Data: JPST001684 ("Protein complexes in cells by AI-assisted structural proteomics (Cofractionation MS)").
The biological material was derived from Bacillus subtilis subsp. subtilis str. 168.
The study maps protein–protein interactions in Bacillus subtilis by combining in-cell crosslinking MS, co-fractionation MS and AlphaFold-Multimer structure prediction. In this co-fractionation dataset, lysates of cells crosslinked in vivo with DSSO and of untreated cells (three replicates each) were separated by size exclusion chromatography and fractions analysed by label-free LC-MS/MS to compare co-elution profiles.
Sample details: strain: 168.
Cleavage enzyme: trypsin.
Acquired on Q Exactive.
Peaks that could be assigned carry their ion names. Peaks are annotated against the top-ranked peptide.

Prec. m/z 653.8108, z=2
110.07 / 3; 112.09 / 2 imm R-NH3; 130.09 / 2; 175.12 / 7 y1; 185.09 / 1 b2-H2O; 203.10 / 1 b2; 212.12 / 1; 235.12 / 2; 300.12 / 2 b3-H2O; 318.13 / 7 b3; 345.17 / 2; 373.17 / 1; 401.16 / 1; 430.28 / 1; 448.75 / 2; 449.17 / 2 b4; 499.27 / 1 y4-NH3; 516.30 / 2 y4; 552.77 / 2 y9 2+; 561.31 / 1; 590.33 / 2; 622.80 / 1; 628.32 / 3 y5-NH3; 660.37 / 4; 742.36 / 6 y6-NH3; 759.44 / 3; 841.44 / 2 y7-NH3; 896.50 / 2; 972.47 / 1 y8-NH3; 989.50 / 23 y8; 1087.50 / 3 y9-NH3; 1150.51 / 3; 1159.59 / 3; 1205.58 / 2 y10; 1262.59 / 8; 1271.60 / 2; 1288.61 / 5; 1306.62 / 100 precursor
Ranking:
1. TTDMVNEGQRR 99%
PTMs: none | Molecular formula: C50H87N19O20S | Monoisotopic mass: 1305.6095 Da | Precursor error: -1.9 ppm | Explained intensity: 77% | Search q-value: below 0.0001 | Species: Bacillus subtilis